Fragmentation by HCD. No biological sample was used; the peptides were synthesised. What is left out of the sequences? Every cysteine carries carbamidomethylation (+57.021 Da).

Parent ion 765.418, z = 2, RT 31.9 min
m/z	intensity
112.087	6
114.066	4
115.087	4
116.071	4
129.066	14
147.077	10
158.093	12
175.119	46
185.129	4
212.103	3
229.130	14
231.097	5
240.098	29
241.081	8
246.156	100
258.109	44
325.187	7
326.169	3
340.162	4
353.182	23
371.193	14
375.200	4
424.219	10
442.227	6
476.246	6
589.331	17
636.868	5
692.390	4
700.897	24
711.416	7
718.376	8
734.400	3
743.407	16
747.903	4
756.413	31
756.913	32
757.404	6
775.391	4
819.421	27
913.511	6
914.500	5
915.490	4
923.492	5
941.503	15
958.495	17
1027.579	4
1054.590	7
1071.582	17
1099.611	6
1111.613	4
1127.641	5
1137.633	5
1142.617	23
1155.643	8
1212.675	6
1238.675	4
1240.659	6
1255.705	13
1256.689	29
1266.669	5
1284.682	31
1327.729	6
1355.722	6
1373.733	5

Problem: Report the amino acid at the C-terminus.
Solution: R = arginine.

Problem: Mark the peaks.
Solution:
- y2, 246.156
- y1, 175.119
- b2, 258.109
- p-18^2+ 13C, 756.913
- b11, 1284.682
- p-18^2+, 756.413
- a11, 1256.689
- b2-18, 240.098
- y7, 819.421
- y12^2+, 700.897
- y10-17, 1142.617
- b3-18, 353.182
- y9-17, 1071.582
- y5, 589.331
- y8-17, 958.495
- b8, 941.503
- b3, 371.193
- y2-17, 229.130
- y11-17, 1255.705
- y1-17, 158.093
- b4-18, 424.219
- y6, 718.376
- b2-17, 241.081
- b10, 1155.643
- b9, 1054.590
- b6, 711.416
- imm R-17, 112.087
- y4, 476.246
- a8, 913.511
- b12, 1355.722
- b4, 442.227
- a12, 1327.729
- b11-18, 1266.669
- a10, 1127.641
- b8-18, 923.492
- b10-18, 1137.633
- y11^2+, 636.868
- internal TE, 231.097
- y12-17^2+, 692.390
- y3, 375.200
- internal LA, 185.129

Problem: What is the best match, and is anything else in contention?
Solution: EQLALRTELTEAR [0.99]

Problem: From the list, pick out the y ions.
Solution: y1, y2, y3, y4, y5, y6, y7, y11 and y12.

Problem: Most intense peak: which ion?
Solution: Assignment for m/z 246.156: y2, i.e. the last 2 residues (AR), charge 1+.

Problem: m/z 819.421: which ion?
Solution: The ion y7 gives the peak at m/z 819.421; it corresponds to the last 7 residues (TELTEAR), charge 1+.

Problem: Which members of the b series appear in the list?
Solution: b2, b3, b4, b6, b8, b9, b10, b11 and b12.